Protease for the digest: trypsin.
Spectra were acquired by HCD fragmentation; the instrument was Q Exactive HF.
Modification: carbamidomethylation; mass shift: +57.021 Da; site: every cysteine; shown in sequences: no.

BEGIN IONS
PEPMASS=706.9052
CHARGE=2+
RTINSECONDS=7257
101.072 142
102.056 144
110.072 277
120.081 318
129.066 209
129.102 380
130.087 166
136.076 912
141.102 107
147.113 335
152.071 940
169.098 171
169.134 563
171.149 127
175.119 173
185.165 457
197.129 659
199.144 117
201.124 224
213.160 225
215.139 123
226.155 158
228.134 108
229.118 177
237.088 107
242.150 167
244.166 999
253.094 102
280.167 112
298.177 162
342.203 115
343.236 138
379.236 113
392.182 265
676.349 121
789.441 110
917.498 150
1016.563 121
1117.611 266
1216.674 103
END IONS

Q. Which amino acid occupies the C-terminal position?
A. Lysine, written K.

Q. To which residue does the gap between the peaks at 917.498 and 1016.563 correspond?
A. Gap of 99.065 observed, consistent with residue mass 99.068 for valine (V).

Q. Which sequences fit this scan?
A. {"VPVTVQLLDETAK": 0.99}

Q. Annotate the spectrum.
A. 101.072 = imm. Q | 102.056 = imm. E | 129.102 = y1-H2O | 130.087 = y1-NH3 | 147.113 = y1 | 169.134 = a2 | 197.129 = b2 | 201.124 = y2-NH3 | 280.167 = int PVT-H2O | 298.177 = int PVT | 342.203 = int LLD | 379.236 = b4-H2O | 676.349 = y6 | 789.441 = y7 | 917.498 = y8 | 1016.563 = y9 | 1117.611 = y10 | 1216.674 = y11

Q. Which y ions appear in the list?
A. y1, y6, y7, y8, y9, y10 and y11.

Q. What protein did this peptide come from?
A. BIG2 domain-containing protein (npp-12, P91495, Caenorhabditis elegans), residues 1713 to 1725.